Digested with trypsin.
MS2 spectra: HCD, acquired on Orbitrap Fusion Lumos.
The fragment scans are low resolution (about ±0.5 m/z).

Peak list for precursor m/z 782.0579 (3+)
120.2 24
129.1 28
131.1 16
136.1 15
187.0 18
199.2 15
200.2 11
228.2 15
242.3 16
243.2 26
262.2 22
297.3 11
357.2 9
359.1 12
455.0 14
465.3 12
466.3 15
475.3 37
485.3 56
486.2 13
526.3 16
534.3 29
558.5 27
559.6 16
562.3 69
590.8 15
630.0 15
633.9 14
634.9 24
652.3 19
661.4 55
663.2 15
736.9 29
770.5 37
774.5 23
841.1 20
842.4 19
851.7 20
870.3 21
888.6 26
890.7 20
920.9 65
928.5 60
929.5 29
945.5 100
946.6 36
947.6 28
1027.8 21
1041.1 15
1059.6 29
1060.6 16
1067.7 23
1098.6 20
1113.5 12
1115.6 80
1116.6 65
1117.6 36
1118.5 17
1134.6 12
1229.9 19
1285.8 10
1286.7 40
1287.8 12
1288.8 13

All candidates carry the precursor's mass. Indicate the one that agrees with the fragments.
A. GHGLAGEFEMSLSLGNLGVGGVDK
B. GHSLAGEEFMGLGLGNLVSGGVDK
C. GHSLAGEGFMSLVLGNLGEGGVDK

GHSLAGEEFMGLGLGNLVSGGVDK, option B. Per candidate, the matched b and y ions number 7 for A, 18 for B and 11 for C.

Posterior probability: 99%
Annotation: 262.2 y2, 475.3 y5, 562.3 y6, 661.4 y7, 774.5 y8, 888.6 y9, 945.5 y10, 1115.6 y12, 558.5 y12++, 1285.8 y14, 466.3 b5, 652.3 b7, 928.5 b9, 1059.6 b10, 1286.7 b13, 842.4 b17++, 1098.6 y12-NH3 or b11-H2O, 120.2 immonium F, 929.5 b9 isotope, 946.6 y10 isotope, 1060.6 b10 isotope, 1116.6 y12 isotope, 1287.8 b13 isotope